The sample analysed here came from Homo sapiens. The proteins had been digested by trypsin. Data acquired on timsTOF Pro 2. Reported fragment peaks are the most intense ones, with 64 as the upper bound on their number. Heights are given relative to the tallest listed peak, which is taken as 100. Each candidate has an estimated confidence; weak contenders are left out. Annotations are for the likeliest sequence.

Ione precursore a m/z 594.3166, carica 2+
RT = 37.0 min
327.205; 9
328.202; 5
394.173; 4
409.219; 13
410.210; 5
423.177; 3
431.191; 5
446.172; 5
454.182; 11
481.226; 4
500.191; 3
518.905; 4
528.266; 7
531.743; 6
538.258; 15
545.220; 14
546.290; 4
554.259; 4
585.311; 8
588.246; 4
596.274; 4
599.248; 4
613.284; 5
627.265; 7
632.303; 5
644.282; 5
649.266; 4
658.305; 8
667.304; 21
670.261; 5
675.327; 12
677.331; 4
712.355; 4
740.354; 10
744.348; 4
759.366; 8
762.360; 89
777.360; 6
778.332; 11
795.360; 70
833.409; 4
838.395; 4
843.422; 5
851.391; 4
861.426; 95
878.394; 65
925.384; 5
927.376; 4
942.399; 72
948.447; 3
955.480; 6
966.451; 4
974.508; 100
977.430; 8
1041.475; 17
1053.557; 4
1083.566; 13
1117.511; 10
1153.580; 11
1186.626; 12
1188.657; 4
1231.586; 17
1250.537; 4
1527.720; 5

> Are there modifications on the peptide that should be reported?
No, none.

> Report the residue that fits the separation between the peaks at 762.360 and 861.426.
The gap is 99.066, which matches valine (V), residue mass 99.068.

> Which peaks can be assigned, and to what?
y5 546.290
y6 675.327
y7 762.360
y8 861.426
y9 974.508
b3 327.205
y6-NH3 658.305
y7-H2O 744.348
y8-H2O 843.422
prec-H2O 2+ 585.311

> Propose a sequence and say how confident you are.
NVLVSEDNVAK
Confidence: confident
Probable second peptide in the scan: FVM[+15.9949]QEEFSR, 2+, precursor 594.77. Ions: y3 409.219, y4 538.258, y5 667.304, y6 795.360, y7 942.399